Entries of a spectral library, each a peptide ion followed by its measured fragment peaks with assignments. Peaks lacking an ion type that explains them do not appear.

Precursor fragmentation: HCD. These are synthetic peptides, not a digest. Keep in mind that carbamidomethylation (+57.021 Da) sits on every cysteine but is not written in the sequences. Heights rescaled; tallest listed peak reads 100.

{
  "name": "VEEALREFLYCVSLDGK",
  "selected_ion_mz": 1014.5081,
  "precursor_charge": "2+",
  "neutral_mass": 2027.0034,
  "peakList": [[129.102, 10, "y(1)-H2O"], [147.113, 8, "y(1)"], [186.123, 6, "y(2)-H2O"], [204.134, 100, "y(2)"], [319.161, 35, "y(3)"], [432.243, 11, "y(4)"], [519.276, 43, "y(5)"], [618.346, 12, "y(6)"], [698.381, 6, "b(6)"], [778.379, 25, "y(7)"], [827.420, 6, "b(7)"], [835.932, 15, "y(14)++"], [900.452, 33, "y(15)++"], [912.947, 8, "b(15)++"], [941.432, 21, "y(8)"], [974.490, 13, "b(8)"], [1005.511, 89, "prec-H2O++"], [1054.522, 8, "y(9)"], [1087.582, 24, "b(9)"], [1250.640, 32, "b(10)"], [1410.667, 8, "b(11)"], [1509.732, 25, "b(12)"], [1596.759, 9, "b(13)"], [1709.863, 11, "b(14)"], [1824.894, 38, "b(15)"]]
}
Match probability: 99%

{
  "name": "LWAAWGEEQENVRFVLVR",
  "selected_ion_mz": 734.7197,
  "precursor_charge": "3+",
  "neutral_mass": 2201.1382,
  "peakList": [[120.081, 1, "immonium F"], [159.092, 5, "immonium W"], [175.119, 4, "y(1)"], [230.129, 1, "internal-WA-CO"], [258.123, 3, "internal-WA"], [272.175, 17, "a(2)"], [300.170, 33, "b(2)"], [329.161, 5, "internal-WAA"], [371.207, 21, "b(3)"], [414.250, 2, "a(4)"], [442.244, 9, "b(4)"], [501.813, 1, "y(8)++"], [515.241, 1, "internal-WAAW"], [566.335, 1, "y(9)++"], [600.328, 3, "a(5)"], [628.322, 4, "b(5)"], [630.366, 3, "y(10)++"], [694.885, 6, "y(11)++"], [697.026, 2, "y(17)+++"], [697.359, 3, "y(17)+++ 13C"], [728.717, 2, "prec-H2O+++"], [759.407, 7, "y(12)++"], [759.908, 7, "y(12)++ 13C"], [779.411, 2, "y(13)-NH3++"], [787.917, 67, "y(13)++"], [872.446, 2, "y(14)-NH3++"], [880.957, 59, "y(14)++"], [916.475, 46, "y(15)++"], [943.486, 2, "y(16)-NH3++"], [951.994, 100, "y(16)++"], [1045.033, 5, "y(17)++"]]
}
Match probability: 99%

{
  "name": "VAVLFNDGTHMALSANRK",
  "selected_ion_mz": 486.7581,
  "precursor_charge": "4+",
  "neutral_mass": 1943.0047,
  "peakList": [[120.081, 33, "immonium F"], [129.102, 14, "y(1)-H2O"], [143.118, 33, "a(2)"], [147.113, 6, "y(1)"], [171.113, 43, "b(2)"], [185.165, 31, "internal-VL-CO"], [213.159, 18, "internal-VL"], [233.165, 17, "internal-LF-CO"], [261.159, 7, "internal-LF"], [270.181, 13, "b(3)"], [472.231, 4, "y(13)+++"], [514.276, 5, "y(9)++"], [521.255, 31, "y(14)+++"], [558.950, 24, "y(15)+++"], [575.326, 12, "y(5)"], [591.973, 7, "y(16)+++"], [593.311, 19, "y(11)++"], [650.824, 21, "y(12)++"], [699.332, 7, "y(13)-NH3++"], [707.845, 69, "y(13)++"], [759.447, 4, "y(7)"], [772.867, 5, "y(14)-NH3++"], [781.380, 100, "y(14)++"], [837.921, 29, "y(15)++"]]
}
Match probability: 99%

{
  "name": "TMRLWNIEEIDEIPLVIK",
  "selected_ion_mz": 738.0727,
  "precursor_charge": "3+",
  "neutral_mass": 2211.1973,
  "peakList": [[147.112, 12, "y(1)"], [260.197, 16, "y(2)"], [458.249, 17, "b(7)++"], [522.768, 24, "b(8)++"], [569.401, 65, "y(5)"], [587.288, 43, "b(9)++"], [682.479, 29, "y(6)"], [688.363, 19, "b(5)"], [701.350, 16, "b(11)++"], [732.056, 16, "prec-H2O+++"], [765.853, 24, "b(12)++"], [802.396, 26, "b(6)"], [811.524, 32, "y(7)"], [915.487, 34, "b(7)"], [926.555, 100, "y(8)"], [968.494, 12, "b(16)-NH3++"], [1039.633, 25, "y(9)"], [1044.518, 24, "b(8)"], [1168.676, 24, "y(10)"], [1173.570, 52, "b(9)"]]
}
Match probability: 99%